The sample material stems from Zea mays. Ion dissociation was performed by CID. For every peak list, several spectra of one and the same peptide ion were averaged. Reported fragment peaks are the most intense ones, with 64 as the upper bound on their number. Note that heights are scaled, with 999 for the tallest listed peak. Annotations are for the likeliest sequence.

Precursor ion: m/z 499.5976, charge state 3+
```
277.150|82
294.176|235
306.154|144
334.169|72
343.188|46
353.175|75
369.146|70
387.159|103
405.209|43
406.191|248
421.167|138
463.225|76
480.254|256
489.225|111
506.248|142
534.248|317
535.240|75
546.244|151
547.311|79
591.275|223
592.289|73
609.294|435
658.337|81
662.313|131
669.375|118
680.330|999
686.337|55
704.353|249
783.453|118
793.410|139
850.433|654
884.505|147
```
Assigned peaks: 294.18 y2+, 480.25 y3+, 609.29 y4+, 680.33 y5+, 793.41 y6+, 850.43 y7+, 277.15 b2+, 406.19 b3+, 534.25 b5+, 704.35 b7+, 463.23 y3-NH3+, 591.28 y4-H2O+, 662.31 y5-H2O+, 686.34 b7-H2O+, 506.25 a5+, 369.15 int. AEW-H2O, 387.16 int. AEW
Match: YIEAGIGLAEWFK, near certain
Elemental formula: C73H105N15O19 | Monoisotopic mass: 1495.7711 Da | Matched intensity: 75% | Backbone bonds with an ion: 9 of 12 | Order not shown by the fragments: Y1-I2, A4-G5, F12-K13